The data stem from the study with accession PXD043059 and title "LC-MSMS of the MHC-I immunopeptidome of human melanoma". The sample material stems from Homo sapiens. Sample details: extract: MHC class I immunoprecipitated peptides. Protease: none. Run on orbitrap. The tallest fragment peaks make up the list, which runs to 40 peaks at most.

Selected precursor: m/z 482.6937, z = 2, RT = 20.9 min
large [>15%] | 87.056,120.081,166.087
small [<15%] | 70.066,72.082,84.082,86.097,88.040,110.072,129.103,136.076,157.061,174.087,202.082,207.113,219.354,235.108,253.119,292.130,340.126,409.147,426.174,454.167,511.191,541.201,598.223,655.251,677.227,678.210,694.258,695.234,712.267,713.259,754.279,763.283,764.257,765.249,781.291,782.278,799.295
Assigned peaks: 166.087 is y1, 253.119 is y2, 202.082 is b2, 454.167 is b4, 541.201 is b5, 655.251 is b6, 712.267 is b7, 799.295 is b8, 235.108 is y2-H2O, 292.130 is y3-H2O, 694.258 is b7-H2O, 695.234 is b7-NH3, 781.291 is b8-H2O, 782.278 is b8-NH3, 87.056 is a1, 174.087 is a2, 426.174 is a4, 340.126 is internal SDH, 88.040 is imm D, 110.072 is imm H, 120.081 is imm F
Candidates, best first:
* NSDHSNGSF (0.99)
Modifications: none | Molecular formula: C38H53N13O17 | Theoretical neutral mass: 963.3682 Da | Source protein: Transcription initiation factor IIE subunit beta (GTF2E2, P29084)